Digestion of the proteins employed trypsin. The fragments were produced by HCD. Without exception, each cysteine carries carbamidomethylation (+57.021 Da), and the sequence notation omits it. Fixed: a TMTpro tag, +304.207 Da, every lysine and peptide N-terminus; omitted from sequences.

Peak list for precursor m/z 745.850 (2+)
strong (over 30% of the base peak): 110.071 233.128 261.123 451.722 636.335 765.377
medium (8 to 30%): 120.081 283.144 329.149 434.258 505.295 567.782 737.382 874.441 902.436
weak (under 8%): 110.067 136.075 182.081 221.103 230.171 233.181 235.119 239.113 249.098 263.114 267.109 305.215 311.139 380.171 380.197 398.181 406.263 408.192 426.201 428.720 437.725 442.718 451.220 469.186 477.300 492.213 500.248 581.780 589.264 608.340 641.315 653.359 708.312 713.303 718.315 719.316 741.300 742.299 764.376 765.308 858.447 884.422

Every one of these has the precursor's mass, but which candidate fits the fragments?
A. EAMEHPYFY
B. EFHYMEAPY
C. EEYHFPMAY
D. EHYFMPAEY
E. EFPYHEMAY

EAMEHPYFY, listed as A. Matched b and y ions: 12 for A, 2 for B, 2 for C, 2 for D and 2 for E.

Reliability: 0.99
Fragment ions:
| m/z | ion |
|---|---|
| 110.071 | imm H |
| 120.081 | imm F |
| 136.075 | imm Y |
| 182.081 | y1+ |
| 233.128 | int PY-CO |
| 235.119 | int HP |
| 239.113 | int EH-CO |
| 249.098 | int EH-H2O |
| 261.123 | int PY |
| 267.109 | int EH |
| 305.215 | whole tag |
| 311.139 | y2-H2O+ |
| 329.149 | y2+ |
| 398.181 | int HPY |
| 406.263 | a1+ |
| 408.192 | int PYF |
| 434.258 | b1+ |
| 442.718 | b5-H2O++ |
| 451.722 | b5++ |
| 469.186 | int AMEH |
| 477.300 | a2+ |
| 492.213 | y3+ |
| 500.248 | b6++ |
| 505.295 | b2+ |
| 581.780 | b7++ |
| 589.264 | y4+ |
| 608.340 | a3+ |
| 636.335 | b3+ |
| 737.382 | a4+ |
| 765.377 | b4+ |
| 874.441 | a5+ |
| 884.422 | b5-H2O+ |
| 902.436 | b5+ |